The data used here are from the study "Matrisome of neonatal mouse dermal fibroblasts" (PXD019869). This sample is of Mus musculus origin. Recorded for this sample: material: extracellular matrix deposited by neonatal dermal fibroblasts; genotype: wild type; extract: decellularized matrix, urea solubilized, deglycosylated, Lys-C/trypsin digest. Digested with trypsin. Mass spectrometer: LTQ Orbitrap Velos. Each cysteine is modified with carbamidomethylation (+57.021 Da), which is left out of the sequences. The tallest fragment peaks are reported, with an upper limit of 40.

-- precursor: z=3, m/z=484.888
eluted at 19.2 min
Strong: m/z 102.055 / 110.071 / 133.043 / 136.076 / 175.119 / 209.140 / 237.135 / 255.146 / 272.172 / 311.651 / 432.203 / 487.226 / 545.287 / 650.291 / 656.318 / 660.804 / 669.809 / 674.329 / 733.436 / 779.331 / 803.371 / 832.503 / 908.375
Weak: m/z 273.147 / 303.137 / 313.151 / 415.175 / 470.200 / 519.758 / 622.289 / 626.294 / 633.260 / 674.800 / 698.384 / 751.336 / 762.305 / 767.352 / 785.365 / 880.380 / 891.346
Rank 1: NSREYEELCPR (confident, 99%)
Modifications: only the fixed ones | Elemental formula: C59H93N19O22S | Calculated monoisotopic mass: 1451.6463 Da | Explained intensity: 78% | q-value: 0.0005 | Precursor neutral mass: 1451.642 Da | Order taken from the database: R3-E4
Identified fragments: imm. E = 102.055, imm. C(cam) = 133.043, imm. Y = 136.076, y1 = 175.119, y2-NH3 = 255.146, y2 = 272.172, y4++ = 273.147, y3-NH3 = 415.175, y3 = 432.203, b4-NH3 = 470.200, b4 = 487.226, y4 = 545.287, y9++ = 626.294, b5-NH3 = 633.260, b5 = 650.291, y5-H2O = 656.318, y10-H2O++ = 660.804, y10++ = 669.809, y5 = 674.329, a6 = 751.336, b6-NH3 = 762.305, b6 = 779.331, y6-H2O = 785.365, y6 = 803.371, a7 = 880.380, b7-NH3 = 891.346, b7 = 908.375